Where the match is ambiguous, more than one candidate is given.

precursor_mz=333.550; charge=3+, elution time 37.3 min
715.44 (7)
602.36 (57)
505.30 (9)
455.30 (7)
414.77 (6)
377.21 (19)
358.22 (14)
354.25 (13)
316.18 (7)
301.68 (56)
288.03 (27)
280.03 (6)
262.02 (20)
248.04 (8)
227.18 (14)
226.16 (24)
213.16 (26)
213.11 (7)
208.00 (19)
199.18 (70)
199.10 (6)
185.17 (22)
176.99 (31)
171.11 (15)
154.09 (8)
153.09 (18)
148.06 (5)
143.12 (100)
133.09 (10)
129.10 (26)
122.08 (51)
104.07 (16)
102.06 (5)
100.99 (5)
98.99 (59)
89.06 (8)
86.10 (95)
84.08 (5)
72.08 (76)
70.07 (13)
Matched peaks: 148.06 y1; 377.21 y3; 505.30 y4; 602.36 y5; 301.68 y5^2; 715.44 y6; 358.22 y6^2; 414.77 y7^2; 171.11 b2; 143.12 a2; 185.17 internal VL-28; 199.18 internal LL-28; 213.16 internal VL; 226.16 internal PK; 227.18 internal LL; 354.25 internal PKK; 455.30 internal PKKT; 70.07 Imm-P; 72.08 Imm-V; 84.08 Imm-K-17; 86.10 Imm-L/I; 102.06 Imm-E
Best hit: AVLLPKKTE, 99%
Modifications: none
Molecular formula: C46H83N11O13
Backbone bonds with an ion: 6 of 8
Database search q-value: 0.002
Residues whose order the peaks leave open: A1-V2, K7-T8

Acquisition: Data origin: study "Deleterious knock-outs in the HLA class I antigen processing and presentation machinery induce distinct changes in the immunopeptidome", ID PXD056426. Biological source: Homo sapiens. Sample details: strain: HAP1; material: cultured cells; extract: HLA class I immunopeptides (W6/32 immunoprecipitation). Keep in mind that nobody digested this sample with a protease before measuring it. Instrument used: Q Exactive HF. Fragmentation used: HCD.